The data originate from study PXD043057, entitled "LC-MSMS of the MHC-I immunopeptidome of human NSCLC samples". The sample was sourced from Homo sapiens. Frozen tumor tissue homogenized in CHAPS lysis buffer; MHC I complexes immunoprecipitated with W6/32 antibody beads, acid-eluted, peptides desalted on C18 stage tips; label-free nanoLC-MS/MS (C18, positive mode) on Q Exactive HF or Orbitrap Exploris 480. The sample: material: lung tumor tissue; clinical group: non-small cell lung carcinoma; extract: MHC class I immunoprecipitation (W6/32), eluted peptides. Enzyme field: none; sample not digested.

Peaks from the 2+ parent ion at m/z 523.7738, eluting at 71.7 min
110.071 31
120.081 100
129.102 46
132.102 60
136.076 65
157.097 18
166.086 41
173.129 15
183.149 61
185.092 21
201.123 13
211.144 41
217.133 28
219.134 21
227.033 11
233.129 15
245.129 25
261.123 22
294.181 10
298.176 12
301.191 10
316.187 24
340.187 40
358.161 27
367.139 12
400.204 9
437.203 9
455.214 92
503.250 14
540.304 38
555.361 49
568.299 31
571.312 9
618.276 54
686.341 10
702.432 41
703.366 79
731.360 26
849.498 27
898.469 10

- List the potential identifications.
  YPLEDLPSL
Estimated probability: 99%

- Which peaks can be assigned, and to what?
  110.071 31 ?
120.081 100 ?
129.102 46 ?
132.102 60 y1+
136.076 65 imm(Y)
157.097 18 ?
166.086 41 ?
173.129 15 ?
183.149 61 ?
185.092 21 ?
201.123 13 y2-H2O+
211.144 41 ?
217.133 28 ?
219.134 21 y2+
227.033 11 ?
233.129 15 a2+
245.129 25 ?
261.123 22 b2+
294.181 10 ?
298.176 12 y3-H2O+
301.191 10 ?
316.187 24 y3+
340.187 40 int. PLE
358.161 27 int. LED
367.139 12 ?
400.204 9 ?
437.203 9 ?
455.214 92 int. PLED
503.250 14 b4+
540.304 38 ?
555.361 49 ?
568.299 31 int. PLEDL
571.312 9 ?
618.276 54 b5+
686.341 10 ?
702.432 41 ?
703.366 79 a6+
731.360 26 b6+
849.498 27 ?
898.469 10 ?

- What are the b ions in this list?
  b2, b4, b5 and b6.

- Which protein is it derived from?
  Lysine-specific demethylase 5A (KDM5A, P29375), residues 720 to 728.

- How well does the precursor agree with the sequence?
  A theoretical m/z of 523.7739 puts the error at -0.1 ppm.